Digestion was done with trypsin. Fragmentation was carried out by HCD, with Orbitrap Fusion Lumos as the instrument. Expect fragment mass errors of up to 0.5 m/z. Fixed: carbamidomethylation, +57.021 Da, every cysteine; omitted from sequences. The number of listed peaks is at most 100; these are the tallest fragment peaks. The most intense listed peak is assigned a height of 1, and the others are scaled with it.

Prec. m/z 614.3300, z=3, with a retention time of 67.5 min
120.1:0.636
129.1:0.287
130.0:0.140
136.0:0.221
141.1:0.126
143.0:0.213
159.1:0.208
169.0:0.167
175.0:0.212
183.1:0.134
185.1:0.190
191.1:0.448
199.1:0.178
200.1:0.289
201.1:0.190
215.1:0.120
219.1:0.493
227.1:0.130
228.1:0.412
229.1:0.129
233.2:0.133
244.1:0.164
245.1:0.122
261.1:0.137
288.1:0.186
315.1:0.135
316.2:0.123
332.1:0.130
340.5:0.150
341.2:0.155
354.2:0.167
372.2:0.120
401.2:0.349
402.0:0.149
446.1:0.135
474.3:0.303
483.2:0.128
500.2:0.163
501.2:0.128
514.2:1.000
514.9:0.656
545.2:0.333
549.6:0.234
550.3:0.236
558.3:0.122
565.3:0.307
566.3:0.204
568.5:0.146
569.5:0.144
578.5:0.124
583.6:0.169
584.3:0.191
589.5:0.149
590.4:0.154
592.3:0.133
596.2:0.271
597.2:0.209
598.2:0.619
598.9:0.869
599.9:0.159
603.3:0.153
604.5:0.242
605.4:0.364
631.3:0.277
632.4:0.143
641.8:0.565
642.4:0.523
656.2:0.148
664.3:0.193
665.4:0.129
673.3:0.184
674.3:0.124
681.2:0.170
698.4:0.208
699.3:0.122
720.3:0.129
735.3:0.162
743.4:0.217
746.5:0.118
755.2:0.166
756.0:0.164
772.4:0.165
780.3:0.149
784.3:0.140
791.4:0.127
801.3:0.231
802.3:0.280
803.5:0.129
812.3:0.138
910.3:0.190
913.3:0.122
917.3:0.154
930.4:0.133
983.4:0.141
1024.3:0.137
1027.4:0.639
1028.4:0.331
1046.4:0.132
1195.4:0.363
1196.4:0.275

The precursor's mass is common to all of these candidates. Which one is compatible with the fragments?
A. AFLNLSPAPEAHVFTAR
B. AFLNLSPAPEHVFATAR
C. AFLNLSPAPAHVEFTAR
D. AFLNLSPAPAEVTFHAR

The answer is B. Count of matched b and y ions: 18 for A, 20 for B, 16 for C and 17 for D.

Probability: 99%
Ions assigned:
175.0 → y1 +R
565.3 → y5
664.3 → y6 +V
801.3 → y7 +H
930.4 → y8 +E
1027.4 → y9 +P
514.2 → y9^2+
1195.4 → y11 +PA
598.2 → y11^2+
641.8 → y12^2+ +S
698.4 → y13^2+ +L
755.2 → y14^2+ +N
219.1 → b2 +AF
332.1 → b3 +L
446.1 → b4 +N
743.4 → b7 +LSP
228.1 → y2-H2O
191.1 → a2
401.2 → y7^2+ or y4-NH3
589.5 → b11^2+ or y11-H2O^2+
120.1 → imm. F
1028.4 → y9 isotope
1196.4 → y11 isotope